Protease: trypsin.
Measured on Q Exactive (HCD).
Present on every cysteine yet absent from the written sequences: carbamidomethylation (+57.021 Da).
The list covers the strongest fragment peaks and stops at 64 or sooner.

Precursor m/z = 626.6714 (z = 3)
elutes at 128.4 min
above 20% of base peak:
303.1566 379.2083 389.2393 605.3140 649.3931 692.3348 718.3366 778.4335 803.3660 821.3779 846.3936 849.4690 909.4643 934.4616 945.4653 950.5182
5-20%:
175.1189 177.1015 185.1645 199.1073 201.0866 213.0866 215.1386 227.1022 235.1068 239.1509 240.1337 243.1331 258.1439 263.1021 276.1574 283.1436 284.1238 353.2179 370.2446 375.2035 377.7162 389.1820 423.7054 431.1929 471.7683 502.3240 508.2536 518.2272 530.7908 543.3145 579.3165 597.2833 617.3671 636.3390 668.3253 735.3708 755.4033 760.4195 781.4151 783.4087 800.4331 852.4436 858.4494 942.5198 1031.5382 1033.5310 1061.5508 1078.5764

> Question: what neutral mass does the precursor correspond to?
1876.992 Da, obtained as 3 × (m/z − 1.00728).

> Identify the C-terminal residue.
Lysine, written K.

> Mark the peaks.
239.1509: b2-H2O, 240.1337: b2-NH3, 258.1439: y2-H2O, 276.1574: y2, 284.1238: internal-PEG, 353.2179: b3-NH3, 370.2446: b3, 389.2393: y3, 431.1929: internal-PEGF, 502.3240: y4, 530.7908: y9-H2O²⁺, 579.3165: b5-NH3, 636.3390: b6-NH3, 649.3931: y5, 760.4195: y6-H2O, 778.4335: y6, 783.4087: b7-NH3, 800.4331: b7, 849.4690: y7, 950.5182: y8, 1061.5508: y9-NH3, 1078.5764: y9

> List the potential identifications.
QKLPEGFQTAEFLLEK
ID confidence: 99%
Other possibilities: none
Likely also present: SPYQEIQVIESPEFGR, 3+, precursor 626.98. Ions: 175.1189: y1, 379.2083: y3, 508.2536: y4, 692.3348: y6, 718.3366: b6, 821.3779: y7, 846.3936: b7, 934.4616: y8, 945.4653: b8, 1033.5310: y9